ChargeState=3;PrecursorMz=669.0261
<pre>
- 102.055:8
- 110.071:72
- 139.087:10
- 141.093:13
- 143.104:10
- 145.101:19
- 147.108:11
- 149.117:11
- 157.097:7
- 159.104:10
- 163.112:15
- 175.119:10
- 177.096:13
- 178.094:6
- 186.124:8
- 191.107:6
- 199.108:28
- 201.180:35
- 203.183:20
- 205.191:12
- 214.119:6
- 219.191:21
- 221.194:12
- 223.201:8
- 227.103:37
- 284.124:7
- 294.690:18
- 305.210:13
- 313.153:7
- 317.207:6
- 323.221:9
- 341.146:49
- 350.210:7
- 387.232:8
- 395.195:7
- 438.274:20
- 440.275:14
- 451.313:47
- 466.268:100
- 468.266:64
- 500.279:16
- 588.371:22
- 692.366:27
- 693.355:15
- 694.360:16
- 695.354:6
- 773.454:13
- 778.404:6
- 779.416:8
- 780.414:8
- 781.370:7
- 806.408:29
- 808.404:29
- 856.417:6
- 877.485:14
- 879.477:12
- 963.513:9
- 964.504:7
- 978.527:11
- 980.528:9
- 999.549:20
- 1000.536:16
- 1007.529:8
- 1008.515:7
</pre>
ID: (+304.21)-LPENM(+15.99)TPEGQHK(+304.21) (speculative, 20%) / (+304.21)-LP(+15.99)ENMTPEGQHK(+304.21) (speculative, 10%) / something else (fair, 70%)
Precursor neutral mass: 2004.056 Da
Fragment matches, assuming the first: 102.055 -> immonium E; 110.071 -> immonium H; 284.124 -> int PEG; 294.690 -> y2++; 305.210 -> cleaved tag; 341.146 -> int PEN; 350.210 -> y3-NH3++; 387.232 -> y4++; 451.313 -> y1+; 500.279 -> y6++; 588.371 -> y2+; 773.454 -> y4+; 999.549 -> y6+

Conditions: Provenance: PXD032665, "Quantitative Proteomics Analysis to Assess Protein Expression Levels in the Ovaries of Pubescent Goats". This sample is of Capra hircus origin. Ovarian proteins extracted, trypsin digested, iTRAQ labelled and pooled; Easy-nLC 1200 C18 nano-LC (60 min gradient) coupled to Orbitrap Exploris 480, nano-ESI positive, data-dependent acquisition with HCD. The sample: strain: Anhui white goat; material: ovary; itraq mix: prepubertal and pubertal ovaries. Protein digestion was performed with trypsin.